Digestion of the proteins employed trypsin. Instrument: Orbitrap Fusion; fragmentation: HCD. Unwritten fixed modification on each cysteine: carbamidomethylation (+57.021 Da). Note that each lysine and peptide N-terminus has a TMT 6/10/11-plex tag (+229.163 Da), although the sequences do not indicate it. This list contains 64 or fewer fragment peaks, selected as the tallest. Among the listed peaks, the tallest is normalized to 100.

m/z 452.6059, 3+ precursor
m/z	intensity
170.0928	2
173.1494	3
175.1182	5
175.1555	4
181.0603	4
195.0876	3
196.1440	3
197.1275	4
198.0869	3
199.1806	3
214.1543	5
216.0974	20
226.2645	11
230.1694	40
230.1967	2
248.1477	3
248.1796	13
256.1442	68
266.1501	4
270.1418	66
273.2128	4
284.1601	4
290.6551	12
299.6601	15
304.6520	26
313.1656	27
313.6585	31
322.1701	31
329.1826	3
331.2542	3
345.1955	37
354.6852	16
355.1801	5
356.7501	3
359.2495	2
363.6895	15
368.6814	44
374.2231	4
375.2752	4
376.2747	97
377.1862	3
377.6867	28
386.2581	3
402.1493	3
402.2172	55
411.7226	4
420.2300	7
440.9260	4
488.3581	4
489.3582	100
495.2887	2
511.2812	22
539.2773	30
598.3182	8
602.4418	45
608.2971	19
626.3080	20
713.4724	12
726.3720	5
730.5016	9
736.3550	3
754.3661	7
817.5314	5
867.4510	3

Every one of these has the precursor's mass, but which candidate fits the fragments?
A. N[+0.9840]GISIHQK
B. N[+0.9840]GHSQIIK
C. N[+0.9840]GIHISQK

B - N[+0.9840]GHSQIIK. Matched ions (b and y): 3 for A, 14 for B and 3 for C.

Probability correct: 99%
Fragment ions: int. GH = 195.0876, int. SQ-H2O = 198.0869, int. SQ = 216.0974, whole tag = 230.1694, b3^2 = 270.1418, b4-H2O^2 = 304.6520, b4^2 = 313.6585, int. SQI = 329.1826, b1 = 345.1955, y1-NH3 = 359.2495, b5-H2O^2 = 368.6814, a2 = 374.2231, y1 = 376.2747, b5^2 = 377.6867, b2 = 402.2172, y2 = 489.3582, a3 = 511.2812, b3 = 539.2773, y3 = 602.4418, b4-H2O = 608.2971, b4 = 626.3080, y4-NH3 = 713.4724, a5 = 726.3720, y4 = 730.5016, b5-H2O = 736.3550, b5 = 754.3661, y5 = 817.5314, b6 = 867.4510